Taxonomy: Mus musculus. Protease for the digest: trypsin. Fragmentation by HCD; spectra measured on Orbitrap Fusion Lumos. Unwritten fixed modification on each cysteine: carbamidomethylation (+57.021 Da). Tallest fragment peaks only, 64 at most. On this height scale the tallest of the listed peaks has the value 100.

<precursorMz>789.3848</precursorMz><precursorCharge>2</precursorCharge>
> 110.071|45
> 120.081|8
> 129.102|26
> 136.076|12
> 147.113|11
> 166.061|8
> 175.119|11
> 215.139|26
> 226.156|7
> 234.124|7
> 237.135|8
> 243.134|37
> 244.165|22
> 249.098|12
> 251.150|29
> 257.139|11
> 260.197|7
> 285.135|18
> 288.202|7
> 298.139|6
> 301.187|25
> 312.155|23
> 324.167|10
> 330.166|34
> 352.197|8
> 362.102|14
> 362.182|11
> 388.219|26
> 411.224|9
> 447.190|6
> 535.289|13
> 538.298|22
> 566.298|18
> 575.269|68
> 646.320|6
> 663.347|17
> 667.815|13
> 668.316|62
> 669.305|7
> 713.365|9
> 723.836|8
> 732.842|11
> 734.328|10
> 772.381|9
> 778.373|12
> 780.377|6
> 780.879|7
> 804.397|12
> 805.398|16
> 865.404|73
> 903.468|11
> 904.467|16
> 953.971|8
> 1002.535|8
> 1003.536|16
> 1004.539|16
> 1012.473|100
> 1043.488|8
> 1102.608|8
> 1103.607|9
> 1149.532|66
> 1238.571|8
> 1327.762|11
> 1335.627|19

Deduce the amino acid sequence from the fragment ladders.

The neutral mass calculated from the precursor m/z 789.3848 and charge 2+ is 1576.755 Da.

y ladder, starting at 19.018 for water plus a proton, read from the C-terminus:
y1 147.113: +128.095 = K
y2 244.165: +97.052 = P
y3 301.187: +57.022 = G
y4 388.219: +87.032 = S
y5 535.289: +147.070 = F
y6 663.347: +128.058 = Q
y7 778.373: +115.026 = D
y8 865.404: +87.031 = S
y9 1012.473: +147.069 = F
y10 1149.532: +137.059 = H
y 1335.627: +186.095 = tentatively W, or S + V, order unknown
Last y ion to MH+: 242.14 = tentatively E + L/I, or K + N, order unknown

b series | from N-terminus | start H+ (1.007):
b2 243.134: +242.127 = tentatively E + L/I, or K + N, order unknown
b3 330.166: +87.032 = S
b5 566.298: +236.132 = tentatively H + V, order unknown
b6 713.365: +147.067 = F
b 1043.488: +330.123 = a gap of unknown composition

b 330.166 plus y 1149.532 differs from the neutral mass plus two protons by 99.07 = V

That gives {242.127}SVHFSDQFSGPK; these steps do not settle the rest.

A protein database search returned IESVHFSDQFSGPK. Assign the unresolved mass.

IE accounts for the 242.127 gap (calc. 242.127).
Its calculated mass is 1576.752 Da, and the precursor gives 1576.755.

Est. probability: 99%
Annotation:
  1012.473 y9
  865.404 y8
  575.269 y10^2+
  1149.532 y10
  668.316 y12^2+
  110.071 immonium H
  243.134 b2
  330.166 b3
  129.102 y1-H2O
  215.139 a2
  388.219 y4
  301.187 y3
  312.155 b3-H2O
  538.298 a5
  244.165 y2
  1335.627 y12
  285.135 internal-HF
  566.298 b5
  663.347 y6
  535.289 y5
  778.373 y7
  732.842 y13^2+
  257.139 internal-HF-CO
  147.113 y1
  324.167 internal-SVH
  713.365 b6
  411.224 b4-H2O
  1043.488 b9
  237.135 internal-VH
  723.836 y13-H2O^2+
  120.081 immonium F
  226.156 y2-H2O
  780.879 p-H2O^2+ M+1
  646.320 y6-NH3
  780.377 p-H2O^2+
Probable co-eluting peptide: MDDIVVVAQGSQASR, 2+, precursor 788.39. Ions: y1 175.119, b3 362.102, y8 804.397, y9 903.468, y10 1002.535